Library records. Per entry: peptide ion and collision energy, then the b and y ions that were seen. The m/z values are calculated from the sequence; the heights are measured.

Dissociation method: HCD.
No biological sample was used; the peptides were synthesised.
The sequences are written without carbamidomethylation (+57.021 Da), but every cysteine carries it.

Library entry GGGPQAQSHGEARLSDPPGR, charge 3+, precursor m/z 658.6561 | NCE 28
397.183 300 = b5+; 426.246 9301 = y4+; 468.220 400 = b6+; 484.767 600 = y9++; 577.799 500 = y11++; 596.279 300 = b7+; 617.290 200 = b13++; 646.329 400 = y12++;
683.311 100 = b8+; 689.845 1300 = y13++; 753.874 1200 = y14++; 774.861 9999 = b16++; 789.393 1300 = y15++; 820.370 200 = b9+; 853.422 200 = y16++; 1006.434 400 = b11+

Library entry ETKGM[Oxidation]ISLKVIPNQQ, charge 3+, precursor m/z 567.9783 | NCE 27
147.076 9999 = y1+; 231.098 300 = b2+; 275.135 1899 = y2+; 338.670 200 = b6++; 359.193 400 = b3+; 382.186 400 = b7++; 389.178 400 = y3+; 416.214 200 = b4+;
486.231 4399 = y4+; 502.776 500 = b9++; 552.310 4299 = b10++; 563.249 900 = b5+; 599.315 400 = y5+; 608.852 9999 = b11++; 643.860 400 = y11++; 657.378 1000 = b12++;
676.333 1000 = b6+; 714.400 5097 = b13++; 763.365 300 = b7+; 778.429 3401 = b14++; 876.450 1000 = b8+; 1004.544 500 = b9+; 1103.613 400 = b10+; 1216.697 1500 = b11+

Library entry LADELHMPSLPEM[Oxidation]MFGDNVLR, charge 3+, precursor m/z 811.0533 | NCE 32
175.119 2400 = y1+; 185.128 900 = b2+; 288.203 1200 = y2+; 300.155 500 = b3+; 387.271 300 = y3+; 429.198 600 = b4+; 454.221 300 = b8++; 501.314 3100 = y4+;
542.282 500 = b5+; 549.757 700 = y9++; 554.279 300 = b10++; 616.341 1200 = y5+; 662.805 5698 = y11++; 667.326 600 = b12++; 673.363 8500 = y6+; 679.341 4699 = b6+;
740.844 400 = b13++; 810.381 8998 = b7+; 820.431 9999 = y7+; 876.910 300 = y15++; 907.434 500 = b8+; 951.472 3200 = y8+; 994.466 2300 = b9+; 1098.507 2099 = y9+;
1107.550 5097 = b10+; 1227.550 900 = y10+; 1324.602 1300 = y11+; 1333.646 1200 = b12+; 1621.771 300 = y14+

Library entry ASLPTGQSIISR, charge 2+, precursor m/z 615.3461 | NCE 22
262.151 200 = y2+; 272.160 300 = b3+; 375.235 200 = y3+; 479.769 9999 = y9++; 536.311 1899 = y10++; 575.351 200 = y5+; 703.410 100 = y6+; 760.431 300 = y7+;
861.479 300 = y8+; 958.532 2400 = y9+

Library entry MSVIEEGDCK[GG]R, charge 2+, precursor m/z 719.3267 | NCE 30
175.119 600 = y1+; 219.080 1800 = b2+; 318.148 3300 = b3+; 417.257 300 = y2+; 431.232 700 = b4+; 439.693 100 = y6++; 504.214 300 = y7++; 560.275 300 = b5+;
560.756 1300 = y8++; 577.287 1600 = y3+; 610.290 400 = y9++; 653.806 400 = y10++; 689.317 100 = b6+; 692.314 700 = y4+; 749.336 4699 = y5+; 861.366 200 = b8+;
878.378 5800 = y6+; 1007.421 9999 = y7+; 1120.505 5200 = y8+; 1219.574 600 = y9+; 1306.606 500 = y10+

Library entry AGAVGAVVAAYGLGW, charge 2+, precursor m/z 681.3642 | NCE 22
200.103 700 = b3+; 205.097 6298 = y1+; 262.119 9999 = y2+; 299.171 1200 = b4+; 356.193 600 = b5+; 375.203 1000 = y3+; 427.230 2199 = b6+; 432.224 1800 = y4+;
526.298 3601 = b7+; 595.287 2800 = y5+; 625.367 3200 = b8+; 666.325 1999 = y6+; 696.404 2099 = b9+; 737.362 3100 = y7+; 767.441 2199 = b10+; 836.430 2400 = y8+;
930.504 1999 = b11+; 935.499 600 = y9+; 987.526 2500 = b12+; 1063.557 600 = y11+; 1100.610 2500 = b13+; 1157.631 2900 = b14+; 1162.625 200 = y12+

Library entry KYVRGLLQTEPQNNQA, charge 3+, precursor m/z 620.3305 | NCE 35
218.114 1600 = y2+; 292.166 300 = b2+; 332.156 500 = y3+; 359.224 700 = b6++; 391.234 700 = b3+; 415.766 1700 = b7++; 479.795 4299 = b8++; 530.319 3999 = b9++;
547.335 700 = b4+; 594.840 9999 = b10++; 643.367 2700 = b11++; 671.311 700 = y6+; 707.396 2900 = b12++; 717.441 1800 = b6+; 764.418 1700 = b13++; 821.439 400 = b14++;
830.525 4199 = b7+; 958.583 2700 = b8+; 1059.631 1200 = b9+; 1188.674 6298 = b10+

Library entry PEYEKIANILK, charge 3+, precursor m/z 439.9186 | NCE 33
147.113 8900 = y1+; 187.144 200 = y3++; 227.103 8900 = b2+; 260.197 6098 = y2+; 373.281 1800 = y3+; 380.697 900 = b6++; 390.166 3899 = b3+; 400.274 1100 = y7++;
416.216 600 = b7++; 473.237 500 = b8++; 487.324 2400 = y4+; 519.209 4599 = b4+; 546.327 1000 = y9++; 558.361 9999 = y5+; 610.848 1300 = y10++; 647.304 2099 = b5+;
671.445 4199 = y6+; 760.388 1100 = b6+; 799.540 1899 = y7+; 831.425 1100 = b7+; 928.583 900 = y8+; 945.468 1999 = b8+; 1058.552 400 = b9+

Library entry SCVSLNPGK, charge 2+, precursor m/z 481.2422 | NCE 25
147.113 200 = y1+; 204.134 200 = y2+; 248.070 8398 = b2+; 301.187 3601 = y3+; 347.138 1400 = b3+; 415.230 1000 = y4+; 434.170 400 = b4+; 437.726 1300 = y8++;
528.314 1000 = y5+; 615.346 8598 = y6+; 661.297 200 = b6+; 714.414 9999 = y7+

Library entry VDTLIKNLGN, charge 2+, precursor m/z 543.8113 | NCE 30
133.061 4714 = y1+; 190.082 2142 = y2+; 215.103 5429 = b2+; 303.166 428 = y3+; 316.150 4855 = b3+; 386.240 286 = y7++; 417.209 857 = y4+; 429.234 1571 = b4+;
436.764 286 = y8++; 542.318 714 = b5+; 545.304 7143 = y5+; 658.388 9999 = y6+; 771.472 2571 = y7+; 784.456 714 = b7+; 872.520 3427 = y8+; 897.540 714 = b8+;
954.562 571 = b9+; 987.547 1999 = y9+

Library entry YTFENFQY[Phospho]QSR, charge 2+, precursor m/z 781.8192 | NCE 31
175.119 1400 = y1+; 262.151 1800 = y2+; 265.118 3501 = b2+; 381.153 200 = y5++; 390.210 2099 = y3+; 412.187 400 = b3+; 454.687 800 = y6++; 511.708 600 = y7++;
541.229 900 = b4+; 576.229 400 = y8++; 633.239 6498 = y4+; 649.764 900 = y9++; 655.272 400 = b5+; 700.288 200 = y10++; 761.298 5497 = y5+; 802.341 400 = b6+;
908.366 8100 = y6+; 1022.409 9999 = y7+; 1151.452 3601 = y8+; 1298.520 4699 = y9+; 1399.568 800 = y10+

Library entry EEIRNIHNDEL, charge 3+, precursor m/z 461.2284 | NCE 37
132.102 9999 = y1+; 259.092 1184 = b2+; 446.735 3156 = b7++; 503.757 2763 = b8++; 528.278 1053 = b4+; 561.270 5922 = b9++; 642.321 3947 = b5+; 755.405 8027 = b6+;
892.464 1842 = b7+